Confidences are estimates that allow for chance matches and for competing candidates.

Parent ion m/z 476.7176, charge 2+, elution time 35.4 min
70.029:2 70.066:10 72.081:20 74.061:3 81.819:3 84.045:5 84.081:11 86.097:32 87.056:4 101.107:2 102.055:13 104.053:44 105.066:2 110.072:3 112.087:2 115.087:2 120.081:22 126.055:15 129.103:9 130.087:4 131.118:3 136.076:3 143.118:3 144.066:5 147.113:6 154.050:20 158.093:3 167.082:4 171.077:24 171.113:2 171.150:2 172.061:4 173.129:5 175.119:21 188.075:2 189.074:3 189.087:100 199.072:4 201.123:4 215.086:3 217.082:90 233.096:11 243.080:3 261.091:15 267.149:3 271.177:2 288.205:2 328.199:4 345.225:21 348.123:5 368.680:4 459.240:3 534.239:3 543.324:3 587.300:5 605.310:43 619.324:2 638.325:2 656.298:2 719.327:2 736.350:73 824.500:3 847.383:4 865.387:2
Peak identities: 189.087: a2+; 217.082: b2+; 736.350: y6+; 104.053: M immonium; 605.310: y5+; 86.097: L/I immonium; 175.119: y1+; 345.225: y3+; 261.091: EM internal; 102.055: E immonium; 233.096: EM-CO internal; 84.045: E-H2O immonium; 587.300: y5-H2O+; 348.123: b3+; 328.199: y3-NH3+; 199.072: b2-H2O+; 368.680: y6++; 847.383: y7-H2O+; 243.080: EM-H2O internal; 158.093: y1-NH3+; 143.118: GL-CO internal; 459.240: y4-NH3+; 288.205: y2+; 865.387: y7+; 719.327: y6-NH3+; 112.087: R-NH3 immonium; 271.177: y2-NH3+; 171.113: GL internal
Top candidate: SEMEMGLR (99%)
Modified residues: none
Formula: C37H65N11O14S2
Precursor mass error: +5.5 ppm
Share of listed intensity explained: 71%
Bond coverage: 6 of 7
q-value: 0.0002
Protein: Hexokinase-1 (Hk1, P17710)
Position in protein: 549-556
Organism: Mus musculus
Precursor neutral mass: 951.421 Da
Residues the ladder does not order: E4-M5

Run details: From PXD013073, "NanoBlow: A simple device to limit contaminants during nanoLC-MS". The sample was sourced from Mus musculus. Sample conditions: material: brain tryptic digest; dose: 100 ng peptide injected. Enzyme used for proteolysis: trypsin. Precursors were fragmented using HCD; instrument: Q Exactive.